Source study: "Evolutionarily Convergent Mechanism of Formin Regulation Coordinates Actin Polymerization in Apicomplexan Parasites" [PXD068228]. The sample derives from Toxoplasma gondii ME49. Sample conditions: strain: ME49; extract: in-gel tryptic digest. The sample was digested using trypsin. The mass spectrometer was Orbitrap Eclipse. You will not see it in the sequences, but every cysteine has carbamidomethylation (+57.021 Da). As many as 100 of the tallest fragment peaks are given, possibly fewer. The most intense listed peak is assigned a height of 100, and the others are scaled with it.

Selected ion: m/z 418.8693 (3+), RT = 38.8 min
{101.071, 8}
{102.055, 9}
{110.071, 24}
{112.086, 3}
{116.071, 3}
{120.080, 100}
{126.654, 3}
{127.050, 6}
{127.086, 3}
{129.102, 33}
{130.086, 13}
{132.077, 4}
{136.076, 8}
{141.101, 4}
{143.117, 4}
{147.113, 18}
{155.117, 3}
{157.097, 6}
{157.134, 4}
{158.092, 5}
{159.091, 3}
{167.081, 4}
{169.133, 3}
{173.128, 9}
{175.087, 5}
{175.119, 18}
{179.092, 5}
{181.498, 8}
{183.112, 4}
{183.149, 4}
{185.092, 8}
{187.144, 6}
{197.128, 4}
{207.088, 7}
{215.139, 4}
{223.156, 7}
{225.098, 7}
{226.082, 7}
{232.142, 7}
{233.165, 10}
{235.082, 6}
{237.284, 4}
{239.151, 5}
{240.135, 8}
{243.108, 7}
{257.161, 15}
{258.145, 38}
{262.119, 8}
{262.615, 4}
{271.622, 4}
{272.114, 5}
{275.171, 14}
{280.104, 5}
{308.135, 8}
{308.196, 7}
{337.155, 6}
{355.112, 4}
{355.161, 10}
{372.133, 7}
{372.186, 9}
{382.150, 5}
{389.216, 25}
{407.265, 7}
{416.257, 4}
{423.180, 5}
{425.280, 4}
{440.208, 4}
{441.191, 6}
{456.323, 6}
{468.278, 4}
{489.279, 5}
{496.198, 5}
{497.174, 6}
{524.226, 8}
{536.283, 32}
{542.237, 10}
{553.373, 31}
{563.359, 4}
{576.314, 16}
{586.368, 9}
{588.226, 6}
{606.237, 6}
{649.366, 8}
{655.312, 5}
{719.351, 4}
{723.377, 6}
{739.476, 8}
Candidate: M[Oxidation]SHFSLFNQK
Assignment confidence: 0.99
Precursor error: -0.2 ppm
Intensity explained: 47%
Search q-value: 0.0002
From protein: SWI2/SNF2-containing protein RAD16 (RAD16, S8GFC4)
Location: 1205-1214
Observed mass: 1253.586 Da
Residues whose order the peaks leave open: M1-H3, F4-S5
Matched peaks: immonium F at 120.080, y2-NH3 at 258.145, y1-H2O at 129.102, y4 at 536.283, y3 at 389.216, immonium H at 110.071, y1 at 147.113, y2-H2O at 257.161, y2 at 275.171, y1-NH3 at 130.086, b5-CH4SO at 542.237, y3-NH3 at 372.186, immonium Q at 101.071, b3-CH4SO at 308.135, y5 at 649.366, b3 at 372.133, b5-H2O at 588.226, b5 at 606.237